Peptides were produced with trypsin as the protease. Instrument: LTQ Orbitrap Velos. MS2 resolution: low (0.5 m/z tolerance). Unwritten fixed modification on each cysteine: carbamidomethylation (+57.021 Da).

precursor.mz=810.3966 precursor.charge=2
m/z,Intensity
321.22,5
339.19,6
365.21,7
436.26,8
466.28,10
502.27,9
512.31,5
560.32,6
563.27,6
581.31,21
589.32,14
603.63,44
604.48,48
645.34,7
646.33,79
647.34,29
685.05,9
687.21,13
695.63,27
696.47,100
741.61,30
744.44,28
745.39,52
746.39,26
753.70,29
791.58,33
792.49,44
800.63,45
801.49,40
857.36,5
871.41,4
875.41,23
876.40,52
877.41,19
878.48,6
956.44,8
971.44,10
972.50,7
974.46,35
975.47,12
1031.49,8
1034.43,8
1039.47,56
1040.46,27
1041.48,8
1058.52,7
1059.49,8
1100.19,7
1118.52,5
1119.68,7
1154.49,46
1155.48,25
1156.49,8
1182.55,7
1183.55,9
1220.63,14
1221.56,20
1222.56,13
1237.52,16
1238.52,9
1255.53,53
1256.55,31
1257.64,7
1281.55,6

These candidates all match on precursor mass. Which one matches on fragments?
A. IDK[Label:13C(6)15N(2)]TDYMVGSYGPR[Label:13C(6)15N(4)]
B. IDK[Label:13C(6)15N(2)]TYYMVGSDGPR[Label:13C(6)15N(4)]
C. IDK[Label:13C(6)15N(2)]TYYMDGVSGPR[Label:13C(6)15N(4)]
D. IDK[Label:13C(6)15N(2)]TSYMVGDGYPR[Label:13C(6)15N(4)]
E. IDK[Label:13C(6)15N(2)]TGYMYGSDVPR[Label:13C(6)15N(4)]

A

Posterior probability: 0.99
Fragment ions: 696.47 is y12²⁺; 646.33 is y6; 1039.47 is y9; 1255.53 is y11; 876.40 is y8; 745.39 is y7; 1154.49 is y10; 974.46 is b8; 1256.55 is y11 isotope; 647.34 is y6 isotope; 744.44 is b6; 1040.46 is y9 isotope; 746.39 is y7 isotope; 1155.48 is y10 isotope; 875.41 is b7; 581.31 is b5; 877.41 is y8 isotope; 1237.52 is y11-H2O; 589.32 is y5; 975.47 is b8 isotope; 466.28 is b4; 502.27 is y4; 956.44 is b8-H2O; 1031.49 is b9; 365.21 is b3; 339.19 is y3; 563.27 is b5-H2O; 1281.55 is b11; 1118.52 is b10; 857.36 is b7-H2O; 321.22 is y3-H2O